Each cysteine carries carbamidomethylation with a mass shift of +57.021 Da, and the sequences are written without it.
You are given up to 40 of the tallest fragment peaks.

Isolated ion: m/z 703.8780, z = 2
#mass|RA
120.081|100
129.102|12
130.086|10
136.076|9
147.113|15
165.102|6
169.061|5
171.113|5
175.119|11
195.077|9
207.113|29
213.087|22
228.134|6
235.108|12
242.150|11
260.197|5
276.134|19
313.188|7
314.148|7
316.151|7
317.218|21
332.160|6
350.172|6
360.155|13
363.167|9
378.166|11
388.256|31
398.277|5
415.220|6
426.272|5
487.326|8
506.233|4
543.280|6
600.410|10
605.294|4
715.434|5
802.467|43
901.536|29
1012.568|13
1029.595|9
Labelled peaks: imm. F at 120.081; y8 at 802.467; y4 at 388.256; int(SF-CO) at 207.113; y9 at 901.536; b2-H2O at 213.087; y3 at 317.218; int(FQ) at 276.134; y1 at 147.113; b3-H2O at 360.155; y10-NH3 at 1012.568; y1-H2O at 129.102; int(SF) at 235.108; b3 at 378.166; int(AGL) at 242.150; y6 at 600.410; y1-NH3 at 130.086; int(SFQ) at 363.167; y10 at 1029.595; y5 at 487.326; int(SDL) at 316.151; int(QV) at 228.134; int(VSDL) at 415.220; a3 at 350.172; int(VA) at 171.113; y2 at 260.197; y7 at 715.434; b5 at 605.294
ID: [Acetyl]-TSFQVSDLVAGLK 99%
Mods: acetylation on the N-terminus | Elemental formula: C63H103N15O21 | Share of listed intensity explained: 85% | Cleavages seen: 10 of 12 | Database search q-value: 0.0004 | Protein's organism: Spodoptera frugiperda | Measured neutral mass: 1405.741 Da | Residues whose order the peaks leave open: T1-F3

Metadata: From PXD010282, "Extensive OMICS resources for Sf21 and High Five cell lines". The study's record names Spodoptera frugiperda and Trichoplusia ni. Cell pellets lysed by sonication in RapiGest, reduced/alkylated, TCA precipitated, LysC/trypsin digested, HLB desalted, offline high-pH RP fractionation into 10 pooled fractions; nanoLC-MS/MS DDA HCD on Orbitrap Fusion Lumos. Sample conditions: strain: Sf21; material: cells; extract: tryptic peptides, high pH reversed-phase prefractionated; method: MaxQuant Andromeda peak list, HCD FTMS. Digestion enzyme: trypsin. Fragment m/z values are singly charged equivalents where a charge could be assigned, and as recorded otherwise.